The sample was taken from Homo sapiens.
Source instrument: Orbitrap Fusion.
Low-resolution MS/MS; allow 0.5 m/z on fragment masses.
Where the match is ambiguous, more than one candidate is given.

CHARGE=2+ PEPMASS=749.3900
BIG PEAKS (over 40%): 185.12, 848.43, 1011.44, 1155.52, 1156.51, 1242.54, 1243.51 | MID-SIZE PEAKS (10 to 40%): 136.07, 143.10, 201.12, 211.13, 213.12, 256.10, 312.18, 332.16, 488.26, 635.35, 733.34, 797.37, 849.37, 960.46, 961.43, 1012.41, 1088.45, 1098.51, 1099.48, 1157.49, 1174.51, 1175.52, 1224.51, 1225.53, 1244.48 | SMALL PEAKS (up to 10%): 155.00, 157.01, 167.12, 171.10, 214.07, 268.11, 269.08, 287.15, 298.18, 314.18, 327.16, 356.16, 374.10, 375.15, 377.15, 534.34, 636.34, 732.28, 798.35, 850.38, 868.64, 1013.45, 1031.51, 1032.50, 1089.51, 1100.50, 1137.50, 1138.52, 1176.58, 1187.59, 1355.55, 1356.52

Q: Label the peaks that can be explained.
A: 185.12 = y1 +R(+10.01), 332.16 = y2 +F, 488.26 = y4 +GV, 635.35 = y5 +F, 848.43 = y7 +VN, 1011.44 = y8 +Y, 1098.51 = y9 +S, 1155.52 = y10 +G, 1242.54 = y11 +S, 1355.55 = y12 +L, 143.10 = b2 +AA, 256.10 = b3 +L, 167.12 = y1-18, 314.18 = y2-18, 1137.50 = y10-18, 1224.51 = y11-18, 136.07 = immonium Y, 636.34 = y5 isotope, 849.37 = y7 isotope, 1012.41 = y8 isotope, 1099.48 = y9 isotope, 1156.51 = y10 isotope, 1243.51 = y11 isotope, 1356.52 = y12 isotope

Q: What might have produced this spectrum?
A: AALSGSYVNFGVFR(+10.01), confident

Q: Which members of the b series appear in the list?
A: b2 and b3.

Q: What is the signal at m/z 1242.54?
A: mz=1242.54; ion=y11; description=the last 11 residues (SGSYVNFGVFR), charge 1+

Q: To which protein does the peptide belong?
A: Exportin-7 (XPO7, Q9UIA9), residues 841 to 854.

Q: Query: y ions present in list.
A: y1, y2, y4, y5, y7, y8, y9, y10, y11 and y12.